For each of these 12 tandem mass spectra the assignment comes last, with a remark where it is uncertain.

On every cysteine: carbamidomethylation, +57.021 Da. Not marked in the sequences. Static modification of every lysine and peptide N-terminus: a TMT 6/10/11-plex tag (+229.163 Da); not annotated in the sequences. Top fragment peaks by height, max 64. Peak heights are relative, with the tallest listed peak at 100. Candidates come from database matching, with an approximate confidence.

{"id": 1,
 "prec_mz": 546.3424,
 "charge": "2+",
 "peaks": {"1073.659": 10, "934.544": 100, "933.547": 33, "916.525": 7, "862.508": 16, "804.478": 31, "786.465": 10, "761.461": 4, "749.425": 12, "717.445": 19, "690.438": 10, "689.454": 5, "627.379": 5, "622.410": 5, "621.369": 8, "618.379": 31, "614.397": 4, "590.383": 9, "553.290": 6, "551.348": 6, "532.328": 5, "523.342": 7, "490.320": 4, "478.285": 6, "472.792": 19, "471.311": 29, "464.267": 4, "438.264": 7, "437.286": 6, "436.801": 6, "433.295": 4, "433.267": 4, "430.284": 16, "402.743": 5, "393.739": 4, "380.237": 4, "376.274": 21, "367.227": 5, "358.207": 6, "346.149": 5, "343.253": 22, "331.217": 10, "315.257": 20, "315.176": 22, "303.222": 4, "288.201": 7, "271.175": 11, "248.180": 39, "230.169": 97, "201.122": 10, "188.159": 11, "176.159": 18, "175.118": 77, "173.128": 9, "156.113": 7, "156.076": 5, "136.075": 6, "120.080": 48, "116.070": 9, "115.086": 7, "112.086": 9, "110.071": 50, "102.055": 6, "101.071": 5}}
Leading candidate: LQFVSLR, 90%
PTMs: only the fixed ones
Precursor error: +0.1 ppm
Share of listed intensity explained: 45%
What each peak is: 230.169 (intact tag); 175.118 (y1); 120.080 (Imm-F); 804.478 (b5); 618.379 (b3); 471.311 (b2); 343.253 (b1); 315.257 (a1); 717.445 (b4); 749.425 (y6); 271.175 (y2-NH3); 786.465 (b5-H2O); 590.383 (a3); 112.086 (Imm-R-NH3); 621.369 (y5); 288.201 (y2); 358.207 (y3-NH3); 689.454 (a4); 101.071 (Imm-Q)

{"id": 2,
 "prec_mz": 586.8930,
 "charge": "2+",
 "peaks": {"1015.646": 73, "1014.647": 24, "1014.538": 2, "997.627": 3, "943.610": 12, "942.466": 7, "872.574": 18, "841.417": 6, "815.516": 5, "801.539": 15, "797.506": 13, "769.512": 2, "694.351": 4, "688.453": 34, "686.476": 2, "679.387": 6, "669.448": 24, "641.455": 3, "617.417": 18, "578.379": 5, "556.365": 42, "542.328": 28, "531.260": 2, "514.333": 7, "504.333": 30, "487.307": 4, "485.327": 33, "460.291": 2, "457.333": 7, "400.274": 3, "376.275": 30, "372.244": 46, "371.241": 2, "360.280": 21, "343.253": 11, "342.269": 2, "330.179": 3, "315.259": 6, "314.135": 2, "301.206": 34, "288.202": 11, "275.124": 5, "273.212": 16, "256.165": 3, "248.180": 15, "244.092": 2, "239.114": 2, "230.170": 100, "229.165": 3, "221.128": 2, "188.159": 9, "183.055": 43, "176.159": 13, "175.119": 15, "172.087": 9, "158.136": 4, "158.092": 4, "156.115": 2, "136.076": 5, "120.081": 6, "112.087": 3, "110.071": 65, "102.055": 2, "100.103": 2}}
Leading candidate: AAIAIQK, 90%
PTMs: only the fixed ones
Precursor error: +1.7 ppm
Share of listed intensity explained: 51%
Species: Nematostella vectensis
What each peak is: 230.170 (intact tag); 372.244 (b2); 556.365 (b4); 688.453 (y4); 301.206 (b1); 485.327 (b3); 376.275 (y1); 504.333 (y2); 669.448 (b5); 872.574 (y6); 617.417 (y3); 273.212 (a1); 801.539 (y5); 797.506 (b6); 457.333 (a3); 578.379 (precursor-NH3++); 487.307 (y2-NH3); 256.165 (int(AIA)); 641.455 (a5); 769.512 (a6)

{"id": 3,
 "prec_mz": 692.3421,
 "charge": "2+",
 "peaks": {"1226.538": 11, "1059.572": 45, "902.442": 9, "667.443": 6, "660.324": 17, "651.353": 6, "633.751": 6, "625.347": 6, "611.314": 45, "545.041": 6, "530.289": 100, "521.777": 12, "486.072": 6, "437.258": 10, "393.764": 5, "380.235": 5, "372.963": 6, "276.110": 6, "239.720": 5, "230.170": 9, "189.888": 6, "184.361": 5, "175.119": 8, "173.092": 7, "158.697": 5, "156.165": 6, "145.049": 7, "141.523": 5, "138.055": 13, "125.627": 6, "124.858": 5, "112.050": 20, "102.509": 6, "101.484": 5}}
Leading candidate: unassigned

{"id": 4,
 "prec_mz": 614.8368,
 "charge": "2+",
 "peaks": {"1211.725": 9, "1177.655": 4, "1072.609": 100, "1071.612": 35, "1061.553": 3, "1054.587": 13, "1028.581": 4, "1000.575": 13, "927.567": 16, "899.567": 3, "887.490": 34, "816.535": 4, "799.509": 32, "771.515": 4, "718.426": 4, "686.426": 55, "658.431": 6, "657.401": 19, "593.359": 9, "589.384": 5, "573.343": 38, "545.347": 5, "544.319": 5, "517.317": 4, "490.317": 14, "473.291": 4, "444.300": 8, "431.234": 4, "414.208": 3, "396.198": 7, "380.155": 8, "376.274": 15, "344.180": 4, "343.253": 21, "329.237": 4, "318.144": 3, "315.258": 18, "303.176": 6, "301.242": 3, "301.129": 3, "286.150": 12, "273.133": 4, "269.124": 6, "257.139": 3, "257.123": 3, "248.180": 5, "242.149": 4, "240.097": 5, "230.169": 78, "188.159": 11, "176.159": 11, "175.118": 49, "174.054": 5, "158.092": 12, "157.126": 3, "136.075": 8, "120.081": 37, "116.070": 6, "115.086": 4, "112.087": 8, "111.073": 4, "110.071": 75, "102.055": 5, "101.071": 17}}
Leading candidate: unidentified

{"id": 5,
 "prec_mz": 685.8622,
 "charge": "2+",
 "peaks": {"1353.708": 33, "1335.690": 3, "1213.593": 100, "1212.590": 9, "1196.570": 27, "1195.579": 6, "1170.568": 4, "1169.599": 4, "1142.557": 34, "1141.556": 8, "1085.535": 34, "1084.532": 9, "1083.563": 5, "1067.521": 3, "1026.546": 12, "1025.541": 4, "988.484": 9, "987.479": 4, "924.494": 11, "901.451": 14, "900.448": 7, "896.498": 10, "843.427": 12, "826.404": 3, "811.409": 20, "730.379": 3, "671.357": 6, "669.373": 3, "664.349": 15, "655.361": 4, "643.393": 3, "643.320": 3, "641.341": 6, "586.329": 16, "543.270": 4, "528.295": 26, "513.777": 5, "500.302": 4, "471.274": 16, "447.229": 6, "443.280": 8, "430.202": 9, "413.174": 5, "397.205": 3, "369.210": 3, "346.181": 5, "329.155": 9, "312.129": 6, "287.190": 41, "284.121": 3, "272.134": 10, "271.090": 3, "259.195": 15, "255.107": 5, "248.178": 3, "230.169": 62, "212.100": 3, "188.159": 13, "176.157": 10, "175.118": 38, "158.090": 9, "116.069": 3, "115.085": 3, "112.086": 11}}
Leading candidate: no confident match

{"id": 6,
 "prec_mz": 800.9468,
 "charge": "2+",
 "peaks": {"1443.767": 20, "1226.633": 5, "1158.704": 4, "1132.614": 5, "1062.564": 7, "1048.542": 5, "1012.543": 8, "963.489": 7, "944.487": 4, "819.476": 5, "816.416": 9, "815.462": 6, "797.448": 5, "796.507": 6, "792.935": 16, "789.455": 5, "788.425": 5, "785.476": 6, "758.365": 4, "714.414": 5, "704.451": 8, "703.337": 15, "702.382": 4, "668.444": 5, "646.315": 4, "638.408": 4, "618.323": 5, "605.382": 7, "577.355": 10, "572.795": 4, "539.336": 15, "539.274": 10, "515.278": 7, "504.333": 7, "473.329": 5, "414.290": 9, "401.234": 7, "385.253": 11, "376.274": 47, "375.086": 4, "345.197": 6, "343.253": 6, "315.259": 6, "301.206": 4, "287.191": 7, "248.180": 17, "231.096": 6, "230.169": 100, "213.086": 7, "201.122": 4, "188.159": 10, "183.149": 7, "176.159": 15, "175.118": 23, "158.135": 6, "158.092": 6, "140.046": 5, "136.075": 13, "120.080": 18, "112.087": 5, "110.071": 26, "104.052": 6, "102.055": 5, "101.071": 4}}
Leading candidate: GNNMGIFVYK, 99%
PTMs: only the fixed ones
Precursor error: -3.6 ppm
Share of listed intensity explained: 44%
Species: Nematostella vectensis
What each peak is: 230.169 (intact tag); 376.274 (y1); 120.080 (Imm-F); 539.336 (y2); 703.337 (b5); 136.075 (Imm-Y); 816.416 (b6); 287.191 (b1); 963.489 (b7); 401.234 (b2); 515.278 (b3); 1062.564 (b8); 785.476 (y4); 104.052 (Imm-M); 618.323 (a4); 788.425 (a6); 646.315 (b4); 638.408 (y3)

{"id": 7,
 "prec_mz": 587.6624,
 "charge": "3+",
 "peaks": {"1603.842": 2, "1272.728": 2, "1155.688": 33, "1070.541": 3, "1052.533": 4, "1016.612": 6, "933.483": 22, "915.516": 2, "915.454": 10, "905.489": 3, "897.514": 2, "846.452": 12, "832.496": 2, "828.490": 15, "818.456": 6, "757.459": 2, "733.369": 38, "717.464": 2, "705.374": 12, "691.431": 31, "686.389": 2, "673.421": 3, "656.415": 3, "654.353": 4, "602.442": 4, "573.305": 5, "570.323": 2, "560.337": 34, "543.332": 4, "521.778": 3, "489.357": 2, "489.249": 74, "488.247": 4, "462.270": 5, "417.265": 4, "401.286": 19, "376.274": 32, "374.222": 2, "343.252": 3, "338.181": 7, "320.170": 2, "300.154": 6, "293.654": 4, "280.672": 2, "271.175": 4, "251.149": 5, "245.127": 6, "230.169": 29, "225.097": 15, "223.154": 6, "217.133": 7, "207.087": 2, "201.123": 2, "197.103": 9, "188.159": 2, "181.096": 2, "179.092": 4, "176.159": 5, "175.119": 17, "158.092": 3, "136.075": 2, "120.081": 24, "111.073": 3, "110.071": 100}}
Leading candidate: unidentified

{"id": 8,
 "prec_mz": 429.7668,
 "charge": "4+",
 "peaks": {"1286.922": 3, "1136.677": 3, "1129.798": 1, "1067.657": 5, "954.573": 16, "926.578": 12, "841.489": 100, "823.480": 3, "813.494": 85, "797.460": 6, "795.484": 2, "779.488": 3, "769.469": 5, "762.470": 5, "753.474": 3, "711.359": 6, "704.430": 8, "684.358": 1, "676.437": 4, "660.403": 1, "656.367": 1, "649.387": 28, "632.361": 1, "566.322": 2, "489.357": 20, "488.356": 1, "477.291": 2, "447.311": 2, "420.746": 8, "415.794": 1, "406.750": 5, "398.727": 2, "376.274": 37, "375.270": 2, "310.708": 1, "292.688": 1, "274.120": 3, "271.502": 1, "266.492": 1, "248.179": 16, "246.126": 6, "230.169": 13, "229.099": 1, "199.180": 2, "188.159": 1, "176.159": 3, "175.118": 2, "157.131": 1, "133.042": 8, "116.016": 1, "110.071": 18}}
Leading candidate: unidentified

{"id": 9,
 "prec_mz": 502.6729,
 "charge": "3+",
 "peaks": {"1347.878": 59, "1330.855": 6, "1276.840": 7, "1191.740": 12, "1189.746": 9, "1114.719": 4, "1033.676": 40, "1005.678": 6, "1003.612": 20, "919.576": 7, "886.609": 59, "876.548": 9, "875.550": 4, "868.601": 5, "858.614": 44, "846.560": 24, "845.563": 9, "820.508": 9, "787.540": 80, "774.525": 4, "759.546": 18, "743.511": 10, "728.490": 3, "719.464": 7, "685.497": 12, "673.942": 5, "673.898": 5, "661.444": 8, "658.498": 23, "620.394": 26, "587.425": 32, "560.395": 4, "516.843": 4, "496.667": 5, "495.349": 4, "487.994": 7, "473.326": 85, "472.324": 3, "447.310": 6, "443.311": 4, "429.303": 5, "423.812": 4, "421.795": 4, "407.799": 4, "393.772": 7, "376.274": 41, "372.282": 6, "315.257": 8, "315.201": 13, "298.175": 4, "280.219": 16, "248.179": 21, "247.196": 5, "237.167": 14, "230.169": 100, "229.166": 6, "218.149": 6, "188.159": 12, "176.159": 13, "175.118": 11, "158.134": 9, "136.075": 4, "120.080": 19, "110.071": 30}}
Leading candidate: no confident match

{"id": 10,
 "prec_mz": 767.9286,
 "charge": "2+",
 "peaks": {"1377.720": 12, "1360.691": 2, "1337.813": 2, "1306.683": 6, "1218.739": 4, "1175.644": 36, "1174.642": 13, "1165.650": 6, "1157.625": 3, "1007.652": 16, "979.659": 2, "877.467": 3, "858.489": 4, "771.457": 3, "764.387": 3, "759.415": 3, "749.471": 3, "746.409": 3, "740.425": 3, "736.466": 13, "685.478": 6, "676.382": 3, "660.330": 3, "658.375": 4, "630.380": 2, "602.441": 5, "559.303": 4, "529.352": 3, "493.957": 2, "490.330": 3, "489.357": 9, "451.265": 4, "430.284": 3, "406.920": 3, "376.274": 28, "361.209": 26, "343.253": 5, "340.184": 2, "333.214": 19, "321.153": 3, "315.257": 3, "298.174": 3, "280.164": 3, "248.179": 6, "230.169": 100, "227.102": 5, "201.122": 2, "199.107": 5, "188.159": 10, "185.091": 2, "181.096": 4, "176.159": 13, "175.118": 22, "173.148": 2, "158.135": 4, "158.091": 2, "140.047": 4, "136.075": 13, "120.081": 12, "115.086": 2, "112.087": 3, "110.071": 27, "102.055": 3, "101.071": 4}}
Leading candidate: MPTVLSPELYR, 95%
PTMs: only the fixed ones
Precursor error: -0.1 ppm
Share of listed intensity explained: 47%
Species: Nematostella vectensis
What each peak is: 230.169 (intact tag); 361.209 (b1); 175.118 (y1); 333.214 (a1); 1174.642 (y10); 136.075 (Imm-Y); 451.265 (y3); 858.489 (b6); 658.375 (b4); 559.303 (b3); 771.457 (b5); 877.467 (y7); 321.153 (y2-NH3); 764.387 (y6); 660.330 (y5-NH3); 280.164 (int(PTV-H2O)); 112.087 (Imm-R-NH3); 298.174 (int(PTV)); 759.415 (precursor-NH3++); 1157.625 (y10-NH3); 102.055 (Imm-E); 158.091 (y1-NH3); 340.184 (int(PEL)); 630.380 (a4)

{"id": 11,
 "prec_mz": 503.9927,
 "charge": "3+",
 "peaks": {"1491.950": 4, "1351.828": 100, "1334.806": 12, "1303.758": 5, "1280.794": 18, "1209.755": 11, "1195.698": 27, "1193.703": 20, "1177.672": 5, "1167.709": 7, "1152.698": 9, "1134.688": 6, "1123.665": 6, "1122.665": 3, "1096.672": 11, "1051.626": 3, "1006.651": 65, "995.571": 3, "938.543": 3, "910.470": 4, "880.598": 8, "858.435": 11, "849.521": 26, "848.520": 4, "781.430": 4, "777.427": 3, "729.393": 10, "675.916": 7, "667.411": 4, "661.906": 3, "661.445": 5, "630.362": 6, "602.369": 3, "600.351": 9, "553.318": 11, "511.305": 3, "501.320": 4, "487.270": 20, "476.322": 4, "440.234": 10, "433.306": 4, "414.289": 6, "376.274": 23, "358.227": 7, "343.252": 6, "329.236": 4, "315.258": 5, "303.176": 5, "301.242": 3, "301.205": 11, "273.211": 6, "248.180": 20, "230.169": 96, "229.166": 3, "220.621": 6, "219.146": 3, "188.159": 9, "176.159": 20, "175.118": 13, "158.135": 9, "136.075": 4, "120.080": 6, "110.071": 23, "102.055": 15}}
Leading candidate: ISEAFKK, 75%
What each peak is: 230.169 (intact tag); 376.274 (y1); 102.055 (Imm-E); 880.598 (y3); 1167.709 (y6); 120.080 (Imm-F); 1134.688 (b6); 630.362 (b4); 343.252 (b1); 315.258 (a1); 476.322 (y4++); 602.369 (a4); 777.427 (b5)

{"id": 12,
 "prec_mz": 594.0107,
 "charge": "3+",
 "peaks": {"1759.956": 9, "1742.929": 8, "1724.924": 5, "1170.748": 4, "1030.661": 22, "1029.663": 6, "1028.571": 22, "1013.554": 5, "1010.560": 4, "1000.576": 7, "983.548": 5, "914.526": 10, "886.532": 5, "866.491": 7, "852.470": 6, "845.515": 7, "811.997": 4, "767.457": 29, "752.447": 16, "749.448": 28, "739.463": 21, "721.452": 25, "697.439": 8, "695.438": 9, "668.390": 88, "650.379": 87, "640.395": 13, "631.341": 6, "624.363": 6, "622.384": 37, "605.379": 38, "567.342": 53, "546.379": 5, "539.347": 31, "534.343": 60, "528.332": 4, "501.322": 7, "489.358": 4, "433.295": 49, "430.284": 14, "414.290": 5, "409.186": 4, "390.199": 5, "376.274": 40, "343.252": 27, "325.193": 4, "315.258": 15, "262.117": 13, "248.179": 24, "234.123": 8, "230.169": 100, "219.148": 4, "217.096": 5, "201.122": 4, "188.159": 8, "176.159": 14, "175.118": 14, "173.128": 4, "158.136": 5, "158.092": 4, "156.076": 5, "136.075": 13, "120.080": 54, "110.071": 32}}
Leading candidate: ISHTVFNFATGK, 99%
PTMs: only the fixed ones
Precursor error: +1.0 ppm
Share of listed intensity explained: 75%
What each peak is: 230.169 (intact tag); 668.390 (b4); 650.379 (b4-H2O); 534.343 (y3); 120.080 (Imm-F); 567.342 (b3); 433.295 (y2); 376.274 (y1); 605.379 (y4); 110.071 (Imm-H); 539.347 (a3); 767.457 (b5); 749.448 (b5-H2O); 343.252 (b1); 1028.571 (b7); 739.463 (a5); 752.447 (y5); 315.258 (a1); 430.284 (b2); 640.395 (a4); 262.117 (int(FN)); 914.526 (b6); 234.123 (int(FN-CO)); 866.491 (y6); 1000.576 (a7); 886.532 (a6); 1013.554 (y7); 1010.560 (b7-H2O); 173.128 (int(TV-CO)); 409.186 (int(FNF)); 201.122 (int(TV))

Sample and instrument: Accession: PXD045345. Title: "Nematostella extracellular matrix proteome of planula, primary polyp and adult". The sample derives from Nematostella vectensis. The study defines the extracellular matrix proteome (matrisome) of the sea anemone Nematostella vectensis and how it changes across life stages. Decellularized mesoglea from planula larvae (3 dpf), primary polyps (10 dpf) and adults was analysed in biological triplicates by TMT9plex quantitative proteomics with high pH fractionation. The sample was digested using trypsin. The mass spectrometer used for acquisition was Q Exactive.